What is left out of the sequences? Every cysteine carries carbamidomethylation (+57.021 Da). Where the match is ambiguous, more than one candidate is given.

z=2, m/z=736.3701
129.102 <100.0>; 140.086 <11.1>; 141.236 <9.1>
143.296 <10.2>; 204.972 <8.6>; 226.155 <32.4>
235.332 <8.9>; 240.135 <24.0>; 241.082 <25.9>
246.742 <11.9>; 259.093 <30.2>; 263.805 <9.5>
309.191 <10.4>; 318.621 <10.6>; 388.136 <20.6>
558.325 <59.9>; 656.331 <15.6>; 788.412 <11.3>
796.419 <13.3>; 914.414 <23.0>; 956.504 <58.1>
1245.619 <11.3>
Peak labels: 558.33 -> y6, 956.50 -> y10, 226.16 -> internal KP, 259.09 -> b2, 241.08 -> b2-H2O, 914.41 -> b8, 388.14 -> b3, 656.33 -> b12(2+), 788.41 -> y8
Proposed peptide: (ac)-SEEKPATEPKTAAA
Match probability: 90%
PTMs: acetylation on the N-terminus | Matched intensity: 54% | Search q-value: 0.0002 | From protein: Mitochondrial inner membrane protease ATP23 (LOC113491678, A0A7E5V8G6) | Protein positions: 2-15 | Species: Trichoplusia ni | Neutral mass: 1470.726 Da | Stretches of unproven order: S1-E2, P5-A6, T7-E8, P9-A12

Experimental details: The biological material was derived from Trichoplusia ni. The sample: strain: High Five cells; material: purified recombinant human UBR4/KCMF1/CALM1 complex with copurified insect proteins; extract: HisTrap affinity and size-exclusion purification. Digestion of the proteins employed Asp-N. How were the spectra acquired? On Orbitrap Exploris 480, using HCD.